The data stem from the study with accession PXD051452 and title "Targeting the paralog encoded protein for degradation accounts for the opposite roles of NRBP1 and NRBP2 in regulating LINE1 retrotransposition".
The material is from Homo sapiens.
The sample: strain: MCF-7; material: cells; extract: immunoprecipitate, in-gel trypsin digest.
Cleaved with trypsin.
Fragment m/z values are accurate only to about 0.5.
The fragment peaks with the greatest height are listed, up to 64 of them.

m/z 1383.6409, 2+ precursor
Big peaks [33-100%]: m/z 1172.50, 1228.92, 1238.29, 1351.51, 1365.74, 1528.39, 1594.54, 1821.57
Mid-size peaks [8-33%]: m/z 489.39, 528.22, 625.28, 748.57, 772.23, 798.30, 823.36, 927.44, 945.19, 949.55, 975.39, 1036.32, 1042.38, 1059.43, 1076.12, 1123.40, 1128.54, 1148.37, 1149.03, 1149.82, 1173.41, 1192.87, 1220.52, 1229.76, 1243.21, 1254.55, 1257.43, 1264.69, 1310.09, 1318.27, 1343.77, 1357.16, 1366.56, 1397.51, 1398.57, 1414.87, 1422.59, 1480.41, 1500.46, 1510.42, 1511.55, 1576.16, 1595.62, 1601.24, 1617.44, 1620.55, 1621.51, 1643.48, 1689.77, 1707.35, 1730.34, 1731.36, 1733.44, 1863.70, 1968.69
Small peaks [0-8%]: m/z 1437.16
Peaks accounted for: 489.39 is y4, 949.55 is y8, 1036.32 is y9 +S, 1123.40 is y10 +S, 1238.29 is y11 +D, 1351.51 is y12 +L, 1422.59 is y13 +A, 1594.54 is y15 +GD, 1821.57 is y17 +NL, 1968.69 is y18 +F, 1192.87 is y22²⁺, 1257.43 is y23²⁺ +E, 798.30 is b7, 945.19 is b8 +F, 1059.43 is b9 +N, 1172.50 is b10 +L, 1528.39 is b14, 1643.48 is b15 +D, 927.44 is b8-H2O, 1397.51 is b13-H2O, 1510.42 is b14-H2O, 1511.55 is b14-NH3, 1042.38 is b9-NH3 or y19²⁺, 1173.41 is b10+i, 1398.57 is b13-H2O+i, 1595.62 is y15+i
Best hit: [+26.0157]-LLEDGEDFNLGDALDSSNSMQTIQK
Est. probability: 0.75
Measured neutral mass: 2765.267 Da